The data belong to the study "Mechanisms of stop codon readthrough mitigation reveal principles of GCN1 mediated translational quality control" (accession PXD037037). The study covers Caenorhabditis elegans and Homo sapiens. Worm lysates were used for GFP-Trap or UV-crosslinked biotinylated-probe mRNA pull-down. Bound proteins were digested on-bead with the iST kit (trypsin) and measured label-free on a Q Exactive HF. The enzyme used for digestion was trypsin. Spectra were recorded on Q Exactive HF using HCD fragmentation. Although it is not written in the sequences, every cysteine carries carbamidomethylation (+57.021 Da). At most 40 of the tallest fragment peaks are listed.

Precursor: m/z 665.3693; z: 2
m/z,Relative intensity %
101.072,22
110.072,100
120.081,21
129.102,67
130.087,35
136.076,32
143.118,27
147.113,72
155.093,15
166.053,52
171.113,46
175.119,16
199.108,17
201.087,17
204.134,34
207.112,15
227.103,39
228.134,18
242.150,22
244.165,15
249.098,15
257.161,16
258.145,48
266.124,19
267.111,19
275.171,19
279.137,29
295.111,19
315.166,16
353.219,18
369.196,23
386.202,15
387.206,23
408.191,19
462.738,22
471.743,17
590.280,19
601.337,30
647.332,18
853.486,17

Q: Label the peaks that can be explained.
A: 110.072 imm(H), 147.113 y1, 129.102 y1-H2O, 258.145 y2-NH3, 227.103 b2, 130.087 y1-NH3, 462.738 b8-H2O++, 101.072 imm(Q), 275.171 y2, 471.743 b8++, 199.108 a2, 853.486 y7, 257.161 y2-H2O

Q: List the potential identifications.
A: PELHHNLTLQK (99%)

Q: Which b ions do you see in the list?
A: b2 and b8.

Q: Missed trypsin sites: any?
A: Missed cleavages: none.